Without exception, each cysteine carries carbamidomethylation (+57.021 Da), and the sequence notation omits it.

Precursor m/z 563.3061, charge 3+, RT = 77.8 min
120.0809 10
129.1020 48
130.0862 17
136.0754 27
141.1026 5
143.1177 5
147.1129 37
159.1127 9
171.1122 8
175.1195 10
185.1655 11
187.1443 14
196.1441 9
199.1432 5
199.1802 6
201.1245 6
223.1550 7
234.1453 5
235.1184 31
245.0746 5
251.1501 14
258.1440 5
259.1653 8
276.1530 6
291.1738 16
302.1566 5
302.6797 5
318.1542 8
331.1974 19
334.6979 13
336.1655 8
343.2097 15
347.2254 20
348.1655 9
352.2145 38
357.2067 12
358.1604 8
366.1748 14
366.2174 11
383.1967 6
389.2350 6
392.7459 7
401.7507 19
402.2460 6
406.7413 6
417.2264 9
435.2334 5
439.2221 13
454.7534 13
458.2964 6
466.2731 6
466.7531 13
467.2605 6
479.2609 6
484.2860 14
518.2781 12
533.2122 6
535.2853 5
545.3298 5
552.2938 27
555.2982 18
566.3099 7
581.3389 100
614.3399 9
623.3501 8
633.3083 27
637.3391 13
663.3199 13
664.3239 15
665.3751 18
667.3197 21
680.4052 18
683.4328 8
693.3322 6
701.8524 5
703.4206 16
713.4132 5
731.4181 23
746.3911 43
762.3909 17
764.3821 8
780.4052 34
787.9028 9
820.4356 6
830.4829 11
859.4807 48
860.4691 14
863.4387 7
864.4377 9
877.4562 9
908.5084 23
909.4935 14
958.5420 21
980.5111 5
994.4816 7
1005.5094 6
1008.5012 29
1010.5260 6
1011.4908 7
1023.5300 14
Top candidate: LGMIHIDPMVPHTVK
Posterior probability: 0.99
Modifications: none; Theoretical neutral mass: 1686.8950 Da; Error: +0.9 ppm; Explained intensity: 40%; Bond coverage: 13 of 14; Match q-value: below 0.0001; From protein: Amidohydrolase amhX (BATR1942_20150, A0ABM5M4H0); Location: 204-218; Measured neutral mass: 1686.896 Da; Stretches of unproven order: T13-V14
Annotation:
147.1129,y1 +K
347.2254,y3 +TV
484.2860,y4 +H
581.3389,y5 +P
291.1738,y5^2
680.4052,y6 +V
908.5084,y8 +PM
454.7534,y8^2
1023.5300,y9 +D
637.3391,y11^2 +HI
787.9028,y14^2 +GMI
171.1122,b2 +LG
302.1566,b3 +M
552.2938,b5 +IH
665.3751,b6 +I
780.4052,b7 +D
877.4562,b8 +P
1008.5012,b9 +M
129.1020,y1-18
130.0862,y1-17
466.2731,y4-18
467.2605,y4-17
1005.5094,y9-18
762.3909,b7-18
143.1177,a2
318.1542,int PHT-18
336.1655,int PHT
366.1748,int HID
435.2334,int VPHT
479.2609,int IHID

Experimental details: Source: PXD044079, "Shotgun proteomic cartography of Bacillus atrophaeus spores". Organism of origin: Bacillus atrophaeus ATCC 9372. Conditions of this sample: strain: ATCC 9372; material: spores; extract: SDS-PAGE single band, trypsin digest. The proteins underwent trypsin digestion. Measured on Q Exactive HF.